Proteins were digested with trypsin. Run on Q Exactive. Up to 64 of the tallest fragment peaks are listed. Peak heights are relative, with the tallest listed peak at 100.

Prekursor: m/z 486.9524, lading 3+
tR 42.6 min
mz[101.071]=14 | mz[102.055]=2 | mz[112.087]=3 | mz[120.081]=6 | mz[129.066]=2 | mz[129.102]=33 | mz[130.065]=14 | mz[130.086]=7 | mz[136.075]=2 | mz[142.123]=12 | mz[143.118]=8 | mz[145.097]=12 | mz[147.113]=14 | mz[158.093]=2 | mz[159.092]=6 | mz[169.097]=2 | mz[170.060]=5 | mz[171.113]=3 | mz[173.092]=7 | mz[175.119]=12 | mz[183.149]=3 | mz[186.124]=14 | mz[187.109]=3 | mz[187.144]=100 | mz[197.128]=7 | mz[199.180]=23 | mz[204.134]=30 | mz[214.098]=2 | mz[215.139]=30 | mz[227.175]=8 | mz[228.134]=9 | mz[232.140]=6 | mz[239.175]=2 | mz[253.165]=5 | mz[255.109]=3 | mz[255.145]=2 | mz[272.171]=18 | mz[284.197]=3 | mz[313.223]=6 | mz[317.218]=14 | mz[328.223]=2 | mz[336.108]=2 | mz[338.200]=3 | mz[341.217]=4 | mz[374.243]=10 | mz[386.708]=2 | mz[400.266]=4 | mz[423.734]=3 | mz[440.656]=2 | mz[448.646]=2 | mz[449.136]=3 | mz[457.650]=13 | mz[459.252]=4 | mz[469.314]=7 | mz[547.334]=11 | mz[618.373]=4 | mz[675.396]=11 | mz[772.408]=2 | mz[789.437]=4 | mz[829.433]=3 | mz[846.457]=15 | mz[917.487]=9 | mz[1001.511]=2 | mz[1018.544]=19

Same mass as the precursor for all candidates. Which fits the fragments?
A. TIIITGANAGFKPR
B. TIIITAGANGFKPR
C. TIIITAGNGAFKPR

C
Matching the b and y ions to the spectrum gives 12 for A, 12 for B and 15 for C.

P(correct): 99%
Fragment annotation: 187.144 is a2, 215.139 is b2, 199.180 is II-CO internal, 1018.544 is y10, 272.171 is y2, 846.457 is y8, 101.071 is AG-CO internal, 145.097 is TA-CO internal, 175.119 is y1, 675.396 is y6, 547.334 is y4, 917.487 is y9, 227.175 is II internal, 197.128 is b2-H2O, 173.092 is TA internal, 120.081 is imm F, 400.266 is y3, 789.437 is y7, 459.252 is y9++, 618.373 is y5, 423.734 is y8++, 112.087 is imm R-NH3, 338.200 is y6++, 829.433 is y8-NH3, 328.223 is b3, 255.145 is y2-NH3, 129.066 is AG internal, 386.708 is y7-NH3++, 1001.511 is y10-NH3, 772.408 is y7-NH3, 158.093 is y1-NH3